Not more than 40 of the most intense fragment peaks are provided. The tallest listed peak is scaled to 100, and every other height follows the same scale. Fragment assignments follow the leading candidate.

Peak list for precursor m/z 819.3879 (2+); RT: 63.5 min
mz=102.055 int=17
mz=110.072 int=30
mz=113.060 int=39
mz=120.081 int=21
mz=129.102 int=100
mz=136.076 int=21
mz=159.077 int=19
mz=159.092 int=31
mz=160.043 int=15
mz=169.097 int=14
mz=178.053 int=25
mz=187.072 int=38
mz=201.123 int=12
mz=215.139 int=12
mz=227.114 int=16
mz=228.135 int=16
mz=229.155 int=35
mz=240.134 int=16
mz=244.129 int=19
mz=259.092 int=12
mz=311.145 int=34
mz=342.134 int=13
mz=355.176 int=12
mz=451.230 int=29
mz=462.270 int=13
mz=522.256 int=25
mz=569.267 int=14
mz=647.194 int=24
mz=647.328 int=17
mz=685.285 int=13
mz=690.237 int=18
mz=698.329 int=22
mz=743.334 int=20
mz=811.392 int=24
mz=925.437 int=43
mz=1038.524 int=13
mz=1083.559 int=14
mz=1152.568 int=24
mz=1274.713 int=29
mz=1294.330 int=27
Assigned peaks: {"102.06": "Imm-E", "110.07": "Imm-H", "159.08": "a2", "187.07": "b2", "227.11": "y2", "355.18": "y3", "569.27": "y5", "811.39": "y7", "925.44": "y8", "1038.52": "y9", "1152.57": "y10"}
Top hit: GEEGLNLNLEDVQAH
Estimated probability: 90%
Mods: none
Backbone bonds with an ion: 8 of 14
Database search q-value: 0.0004
From protein: 60 kDa heat shock protein, mitochondrial (Hspd1, P63038)
Protein's organism: Mus musculus
Measured neutral mass: 1636.761 Da
Stretches of unproven order: G1-E2, E3-L5, L9-E10, D11-V12, A14-H15

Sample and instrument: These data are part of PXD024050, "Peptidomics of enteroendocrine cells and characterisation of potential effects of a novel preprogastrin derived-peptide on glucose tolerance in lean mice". Species: Mus musculus. Enzyme: none (no digestion step). Measured on Q Exactive.